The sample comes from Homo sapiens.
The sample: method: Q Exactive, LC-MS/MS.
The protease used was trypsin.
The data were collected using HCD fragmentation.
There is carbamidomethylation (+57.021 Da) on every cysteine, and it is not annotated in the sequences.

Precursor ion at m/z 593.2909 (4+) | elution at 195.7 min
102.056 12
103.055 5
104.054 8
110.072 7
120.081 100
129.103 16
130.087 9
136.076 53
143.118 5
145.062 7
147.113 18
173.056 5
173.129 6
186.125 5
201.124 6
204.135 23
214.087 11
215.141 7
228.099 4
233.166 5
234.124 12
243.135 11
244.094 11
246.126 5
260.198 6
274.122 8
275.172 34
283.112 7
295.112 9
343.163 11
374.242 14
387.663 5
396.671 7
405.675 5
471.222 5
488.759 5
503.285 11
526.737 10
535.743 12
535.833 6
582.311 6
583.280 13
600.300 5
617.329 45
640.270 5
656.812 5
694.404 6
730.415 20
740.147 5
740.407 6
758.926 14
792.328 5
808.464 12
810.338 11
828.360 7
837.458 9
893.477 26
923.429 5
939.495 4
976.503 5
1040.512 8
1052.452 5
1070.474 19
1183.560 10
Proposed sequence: DGTTHQTSLELFM[Oxidation]YLNEVAGK (prob. 99%)
Mods: oxidation on M13
Chemical formula: C103H160N26O36S
Calculated monoisotopic mass: 2369.1209 Da
From protein: Argininosuccinate synthase (ASS1, P00966)
Position in protein: 240-260
Organism: Homo sapiens
Order taken from the database: D1-G2, T3-Q6, T7-L9
Fragment ions: 102.06 [imm. E], 104.05 [imm. M], 110.07 [imm. H], 120.08 [imm. F], 129.10 [y1-H2O], 130.09 [y1-NH3], 136.08 [imm. Y], 145.06 [a2], 147.11 [y1], 173.06 [b2], 173.13 [internal-SL-CO], 186.13 [y2-H2O], 201.12 [internal-SL], 204.14 [y2], 215.14 [internal-LE-CO], 243.14 [internal-LE], 244.09 [internal-NE], 275.17 [y3], 295.11 [internal-FM[Oxidation]], 343.16 [internal-NEV], 374.24 [y4], 405.68 [b8-H2O^2+], 471.22 [b9^2+], 503.29 [y5], 526.74 [b10-H2O^2+], 535.74 [b10^2+], 583.28 [b11-H2O^2+], 600.30 [y6-NH3], 617.33 [y6], 640.27 [b6], 656.81 [b12-H2O^2+], 730.42 [y7], 810.34 [b8-H2O], 893.48 [y8], 923.43 [b9-H2O], 1040.51 [y9], 1070.47 [b10], 1183.56 [b11]